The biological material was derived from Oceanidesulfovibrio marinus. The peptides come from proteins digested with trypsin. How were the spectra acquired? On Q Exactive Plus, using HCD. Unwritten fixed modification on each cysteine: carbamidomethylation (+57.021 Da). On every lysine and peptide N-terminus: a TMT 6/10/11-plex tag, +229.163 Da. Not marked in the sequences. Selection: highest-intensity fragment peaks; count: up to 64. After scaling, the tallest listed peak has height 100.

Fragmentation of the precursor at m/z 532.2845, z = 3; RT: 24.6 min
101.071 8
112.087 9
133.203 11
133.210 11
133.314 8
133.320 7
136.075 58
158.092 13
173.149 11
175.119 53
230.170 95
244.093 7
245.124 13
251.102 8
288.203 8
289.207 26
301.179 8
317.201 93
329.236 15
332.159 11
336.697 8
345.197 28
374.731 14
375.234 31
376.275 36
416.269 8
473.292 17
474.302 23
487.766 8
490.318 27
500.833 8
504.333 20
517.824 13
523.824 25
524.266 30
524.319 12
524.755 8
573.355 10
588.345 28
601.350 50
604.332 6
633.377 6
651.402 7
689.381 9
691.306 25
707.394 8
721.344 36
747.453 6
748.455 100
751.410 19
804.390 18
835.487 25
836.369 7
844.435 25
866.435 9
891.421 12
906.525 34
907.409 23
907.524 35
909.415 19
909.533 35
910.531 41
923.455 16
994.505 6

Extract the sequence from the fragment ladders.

The precursor sits at m/z 532.2845 with charge 3+, so the neutral mass is 1593.832 Da.

y series, C-terminal end first, starting from the mass of water plus a proton (19.018):
y1 175.119: +156.101 = R
y2 288.203: +113.084 = L/I
y3 375.234: +87.031 = S
y4 474.302: +99.068 = V
y5 588.345: +114.043 = N
y6 751.410: +163.065 = Y
y7 866.435: +115.025 = D
y8 923.455: +57.020 = G
From the end of the y ladder to the whole peptide (MH+): 671.38 = a gap, left open

b series, read from the N-terminus, beginning at a proton (1.007):
b1 329.236: +328.229 = V with the terminal +229.16
b2 416.269: +87.033 = S
b3 473.292: +57.023 = G
b4 601.350: +128.058 = Q
b ion 844.435: +243.085 = a gap (could be D + Q, or E + N, or G + W, in either order)

Joining the ladders at b 601.350 and y 923.455: 71.04 = A

Sequence matched: VSGQAGDYNVSIR (theoretical mass 1593.831 Da). The mass differences alone cannot distinguish L from I.

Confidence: 0.99
Matched peaks: Imm-Q at 101.071, Imm-R-NH3 at 112.087, Imm-Y at 136.075, y1-NH3 at 158.092, y1 at 175.119, whole tag at 230.170, int. AGD at 244.093, y2 at 288.203, b1 at 329.236, y3 at 375.234, b2 at 416.269, b3 at 473.292, y4 at 474.302, a4 at 573.355, y5 at 588.345, b4 at 601.350, y6 at 751.410, b7 at 844.435, y7 at 866.435, y8 at 923.455